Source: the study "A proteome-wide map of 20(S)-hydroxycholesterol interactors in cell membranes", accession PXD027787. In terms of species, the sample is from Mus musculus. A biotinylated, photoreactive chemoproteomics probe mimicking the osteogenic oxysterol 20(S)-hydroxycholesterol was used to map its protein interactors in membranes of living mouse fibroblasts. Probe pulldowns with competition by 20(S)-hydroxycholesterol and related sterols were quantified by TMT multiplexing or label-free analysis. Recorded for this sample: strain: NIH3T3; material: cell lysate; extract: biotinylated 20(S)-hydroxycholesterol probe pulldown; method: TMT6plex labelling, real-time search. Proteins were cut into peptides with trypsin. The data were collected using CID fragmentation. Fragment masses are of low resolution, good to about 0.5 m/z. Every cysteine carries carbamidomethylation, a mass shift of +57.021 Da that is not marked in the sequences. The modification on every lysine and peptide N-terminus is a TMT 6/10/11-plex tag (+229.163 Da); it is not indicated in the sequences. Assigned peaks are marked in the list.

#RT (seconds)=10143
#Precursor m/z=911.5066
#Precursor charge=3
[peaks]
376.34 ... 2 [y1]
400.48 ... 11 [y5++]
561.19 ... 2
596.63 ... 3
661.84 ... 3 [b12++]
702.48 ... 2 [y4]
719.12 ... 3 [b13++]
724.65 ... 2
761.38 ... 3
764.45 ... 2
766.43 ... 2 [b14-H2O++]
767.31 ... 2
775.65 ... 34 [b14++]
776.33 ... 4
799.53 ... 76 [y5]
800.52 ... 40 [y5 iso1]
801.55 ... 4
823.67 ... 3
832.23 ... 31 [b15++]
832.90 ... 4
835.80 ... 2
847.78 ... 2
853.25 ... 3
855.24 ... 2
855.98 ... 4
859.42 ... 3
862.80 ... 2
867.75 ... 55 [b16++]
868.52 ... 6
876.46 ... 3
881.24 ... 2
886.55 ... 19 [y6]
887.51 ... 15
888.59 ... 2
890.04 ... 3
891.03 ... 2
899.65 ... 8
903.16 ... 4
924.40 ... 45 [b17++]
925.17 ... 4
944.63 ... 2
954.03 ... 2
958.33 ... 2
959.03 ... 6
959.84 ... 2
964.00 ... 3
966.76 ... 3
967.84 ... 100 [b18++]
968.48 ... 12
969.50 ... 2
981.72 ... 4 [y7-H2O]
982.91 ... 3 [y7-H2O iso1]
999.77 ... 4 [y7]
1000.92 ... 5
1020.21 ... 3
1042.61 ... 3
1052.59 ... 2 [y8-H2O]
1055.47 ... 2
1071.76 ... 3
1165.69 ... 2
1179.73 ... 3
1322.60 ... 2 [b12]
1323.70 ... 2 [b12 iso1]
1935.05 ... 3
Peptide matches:
- GFGGAMTDATALNILALSPPTQK [90%]
Modifications: only the fixed ones | Elemental formula: C116[13C]8H204N28[15N]2O36S | Theoretical neutral mass: 2731.4984 Da | Share of listed intensity explained: 74% | Bonds covered: 9 of 22 | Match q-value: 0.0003 | Protein: Lysosomal acid glucosylceramidase (Gba1, P17439) | Taxon: Mus musculus | Order not shown by the fragments: G1-L12, P20-Q22